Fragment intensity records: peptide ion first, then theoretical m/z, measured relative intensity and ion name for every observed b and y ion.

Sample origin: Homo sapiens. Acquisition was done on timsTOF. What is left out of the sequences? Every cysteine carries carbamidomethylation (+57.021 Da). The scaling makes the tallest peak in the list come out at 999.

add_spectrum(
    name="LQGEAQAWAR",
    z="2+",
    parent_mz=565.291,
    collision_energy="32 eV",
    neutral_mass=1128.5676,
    peak_mz=[299.171, 428.214, 432.235, 503.272, 631.331, 702.368, 888.432, 1016.491],
    RelativeIntensity=[632, 414, 656, 999, 406, 156, 297, 258],
    ion=["b3", "b4", "y3", "y4", "y5", "y6", "y8", "y9"]
)

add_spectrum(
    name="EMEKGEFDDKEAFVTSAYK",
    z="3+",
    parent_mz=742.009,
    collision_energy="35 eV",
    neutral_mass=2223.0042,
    peak_mz=[381.213, 390.133, 518.228, 569.293, 605.258, 629.819, 668.361, 669.780, 704.292, 705.298, 760.867, 778.832, 815.430, 828.367, 886.467, 917.947, 966.387, 1015.509, 1081.414, 1209.509, 1373.658],
    RelativeIntensity=[895, 999, 541, 926, 958, 239, 645, 645, 874, 656, 770, 198, 708, 770, 635, 749, 759, 198, 448, 500, 468],
    ion=["y3", "b3", "b4", "y5", "b10++", "y11++", "y6", "b11++", "b6", "b12++", "y13++", "b13++", "y7", "b14++", "y8", "y16++", "b8", "y9", "b9", "b10", "y12"]
)

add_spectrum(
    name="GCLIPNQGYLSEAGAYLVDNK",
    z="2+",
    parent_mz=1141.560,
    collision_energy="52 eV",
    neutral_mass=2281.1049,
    peak_mz=[331.143, 376.183, 444.228, 475.251, 751.398, 1116.551, 1499.738],
    RelativeIntensity=[986, 688, 714, 999, 324, 726, 779],
    ion=["b3", "y3", "b4", "y4", "y6", "b10", "y14"]
)

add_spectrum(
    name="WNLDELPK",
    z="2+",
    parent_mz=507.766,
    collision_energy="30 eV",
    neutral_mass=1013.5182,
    peak_mz=[244.166, 301.130, 357.250, 414.214, 486.292, 529.241, 601.319, 658.283, 714.403, 771.367, 828.446, 868.420],
    RelativeIntensity=[727, 754, 955, 710, 999, 359, 798, 280, 430, 96, 254, 491],
    ion=["y2", "b2", "y3", "b3", "y4", "b4", "y5", "b5", "y6", "b6", "y7", "b7"]
)

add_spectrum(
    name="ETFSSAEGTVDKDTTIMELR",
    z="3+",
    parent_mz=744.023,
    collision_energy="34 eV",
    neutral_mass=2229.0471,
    peak_mz=[417.246, 432.236, 465.198, 548.286, 623.267, 660.845, 661.370, 711.369, 739.880, 762.418, 804.401, 839.919, 863.466, 883.435, 926.951, 978.492, 1000.486, 1051.010, 1106.587, 1221.614],
    RelativeIntensity=[502, 623, 593, 515, 333, 545, 127, 333, 545, 297, 648, 345, 327, 726, 999, 224, 823, 520, 333, 67],
    ion=["y3", "y7++", "b4", "y4", "b6", "y11++", "y5", "y12++", "y13++", "y6", "y14++", "y15++", "y7", "y16++", "y17++", "y8", "y18++", "y19++", "y9", "y10"]
)

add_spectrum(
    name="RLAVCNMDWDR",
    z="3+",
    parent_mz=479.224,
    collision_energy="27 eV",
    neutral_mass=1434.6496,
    peak_mz=[290.146, 341.230, 440.298, 476.225, 591.252, 600.329, 714.372, 722.293, 836.336, 845.412, 960.439],
    RelativeIntensity=[591, 440, 376, 999, 537, 827, 655, 559, 634, 591, 258],
    ion=["y2", "b3", "b4", "y3", "y4", "b5", "b6", "y5", "y6", "b7", "b8"]
)

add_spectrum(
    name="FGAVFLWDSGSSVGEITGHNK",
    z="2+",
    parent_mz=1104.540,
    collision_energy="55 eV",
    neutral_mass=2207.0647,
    peak_mz=[261.156, 276.134, 375.203, 455.236, 556.284, 635.355, 669.368, 821.434, 855.432, 936.461, 954.500, 1041.532, 1272.618, 1387.645],
    RelativeIntensity=[176, 529, 463, 845, 999, 529, 338, 132, 287, 154, 448, 162, 169, 66],
    ion=["y2", "b3", "b4", "y4", "y5", "b6", "y6", "b7", "y8", "b8", "y9", "y10", "y13", "y14"]
)

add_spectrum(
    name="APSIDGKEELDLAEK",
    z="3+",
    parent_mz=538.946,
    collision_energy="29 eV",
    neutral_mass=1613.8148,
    peak_mz=[276.155, 347.193, 460.277, 541.262, 566.298, 575.304, 578.280, 623.812, 680.354, 688.388, 723.870, 772.396, 817.430, 946.473, 1131.589, 1246.616],
    RelativeIntensity=[387, 504, 287, 313, 447, 295, 378, 395, 252, 391, 999, 556, 556, 408, 265, 226],
    ion=["y2", "y3", "y4", "b6", "y10++", "y5", "b11++", "y11++", "y12++", "y6", "y13++", "y14++", "y7", "y8", "y10", "y11"]
)